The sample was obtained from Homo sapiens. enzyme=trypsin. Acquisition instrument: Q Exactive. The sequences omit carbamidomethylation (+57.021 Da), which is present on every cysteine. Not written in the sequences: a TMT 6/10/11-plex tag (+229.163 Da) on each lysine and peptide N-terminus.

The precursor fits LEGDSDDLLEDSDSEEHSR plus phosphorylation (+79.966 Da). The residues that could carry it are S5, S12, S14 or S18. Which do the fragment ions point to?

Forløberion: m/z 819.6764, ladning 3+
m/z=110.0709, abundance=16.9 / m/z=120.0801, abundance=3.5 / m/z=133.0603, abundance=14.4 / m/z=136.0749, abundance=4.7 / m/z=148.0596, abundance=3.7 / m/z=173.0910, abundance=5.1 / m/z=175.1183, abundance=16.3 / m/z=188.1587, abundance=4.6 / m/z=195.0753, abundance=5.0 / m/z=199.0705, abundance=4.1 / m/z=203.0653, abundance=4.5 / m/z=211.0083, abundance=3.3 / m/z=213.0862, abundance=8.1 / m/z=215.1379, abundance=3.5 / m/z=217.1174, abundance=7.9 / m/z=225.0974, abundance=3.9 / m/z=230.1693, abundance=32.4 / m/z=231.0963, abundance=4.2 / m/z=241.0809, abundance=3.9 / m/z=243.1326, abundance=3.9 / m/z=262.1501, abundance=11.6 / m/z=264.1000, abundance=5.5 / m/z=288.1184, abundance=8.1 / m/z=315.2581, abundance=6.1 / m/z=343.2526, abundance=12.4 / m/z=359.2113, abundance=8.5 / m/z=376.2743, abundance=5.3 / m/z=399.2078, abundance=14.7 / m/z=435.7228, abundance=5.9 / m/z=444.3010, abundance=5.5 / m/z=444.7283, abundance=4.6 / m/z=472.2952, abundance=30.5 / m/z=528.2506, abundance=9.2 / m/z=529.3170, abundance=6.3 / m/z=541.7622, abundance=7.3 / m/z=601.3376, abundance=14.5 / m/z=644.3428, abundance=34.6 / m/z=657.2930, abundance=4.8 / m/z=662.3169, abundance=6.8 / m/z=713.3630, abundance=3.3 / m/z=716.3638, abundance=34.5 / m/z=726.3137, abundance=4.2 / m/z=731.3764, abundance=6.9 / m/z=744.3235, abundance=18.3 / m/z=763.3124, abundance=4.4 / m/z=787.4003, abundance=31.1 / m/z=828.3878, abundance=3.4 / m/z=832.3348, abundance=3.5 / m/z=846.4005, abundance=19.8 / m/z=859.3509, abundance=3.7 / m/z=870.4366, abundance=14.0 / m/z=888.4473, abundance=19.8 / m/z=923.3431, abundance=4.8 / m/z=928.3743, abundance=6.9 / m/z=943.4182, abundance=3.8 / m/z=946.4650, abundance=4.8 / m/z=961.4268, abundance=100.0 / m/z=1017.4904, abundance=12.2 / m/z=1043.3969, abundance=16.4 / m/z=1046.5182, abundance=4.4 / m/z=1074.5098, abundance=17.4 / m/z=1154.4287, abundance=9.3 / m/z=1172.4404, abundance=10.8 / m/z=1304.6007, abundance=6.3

ion(s): y6 at 744.3235 and y7 at 859.3509 | fits: S12 | does not fit: S14. Ion(s) y2 at 262.1501, y3 at 399.2078 and y6 at 744.3235: match for S12, no match for S18. When tested against b6 at 846.4005, b7 at 961.4268 and b8 at 1074.5098, the placement at S12 holds and the placement at S5 does not. S12 is the modified position, so the peptide reads LEGDSDDLLEDS[+79.9663]DSEEHSR.

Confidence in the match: 0.99
Matched peaks: imm H (110.0709), y1 (175.1183), DS internal (203.0653), LE-CO internal (215.1379), HS internal (225.0974), cleaved tag (230.1693), LE internal (243.1326), y2 (262.1501), a1 (315.2581), b1 (343.2526), y3 (399.2078), a2 (444.3010), b2 (472.2952), y4 (528.2506), b3 (529.3170), b4 (644.3428), y5 (657.2930), b5-H2O (713.3630), y6-H2O (726.3137), b5 (731.3764), y6 (744.3235), b6-H2O (828.3878), b6 (846.4005), y7 (859.3509), y8-H3PO4 (928.3743), b7-H2O (943.4182), b7 (961.4268), y9-H3PO4 (1043.3969), a8 (1046.5182), b8 (1074.5098), y10-H3PO4 (1172.4404)